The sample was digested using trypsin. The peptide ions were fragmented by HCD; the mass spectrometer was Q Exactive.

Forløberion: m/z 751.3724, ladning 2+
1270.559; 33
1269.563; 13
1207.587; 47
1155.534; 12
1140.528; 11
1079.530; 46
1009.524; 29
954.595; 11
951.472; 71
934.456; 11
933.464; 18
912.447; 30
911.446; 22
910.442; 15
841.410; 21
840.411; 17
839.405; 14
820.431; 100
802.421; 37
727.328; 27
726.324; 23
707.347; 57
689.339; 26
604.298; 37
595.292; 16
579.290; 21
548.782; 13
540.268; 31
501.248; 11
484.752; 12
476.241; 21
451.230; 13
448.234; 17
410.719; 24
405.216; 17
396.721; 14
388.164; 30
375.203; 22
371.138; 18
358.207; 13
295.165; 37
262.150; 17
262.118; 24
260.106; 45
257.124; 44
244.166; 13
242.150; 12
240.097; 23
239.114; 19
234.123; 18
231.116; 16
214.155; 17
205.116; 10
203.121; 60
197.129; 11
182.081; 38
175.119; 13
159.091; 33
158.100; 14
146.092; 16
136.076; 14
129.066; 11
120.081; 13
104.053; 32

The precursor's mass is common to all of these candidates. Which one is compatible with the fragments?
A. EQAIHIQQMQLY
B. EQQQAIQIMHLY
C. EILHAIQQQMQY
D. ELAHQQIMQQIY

D, that is, ELAHQQIMQQIY. The counts of b and y ions that match are 9 for A, 4 for B, 1 for C and 13 for D.

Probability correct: 90%
Labelled peaks: 182.081 = y1, 295.165 = y2, 451.230 = b4, 579.290 = b5, 707.347 = b6, 820.431 = b7, 410.719 = b7²⁺, 951.472 = b8, 476.241 = b8²⁺, 1079.530 = b9, 540.268 = b9²⁺, 1207.587 = b10, 604.298 = b10²⁺, 405.216 = y3-H2O, 689.339 = b6-H2O, 802.421 = b7-H2O, 933.464 = b8-H2O, 595.292 = b10-H2O²⁺, 214.155 = int. QI-CO, 242.150 = int. QI, 257.124 = int. QQ, 260.106 = int. MQ, 388.164 = int. MQQ, 501.248 = int. QQIM, 104.053 = Imm-M, 136.076 = Imm-Y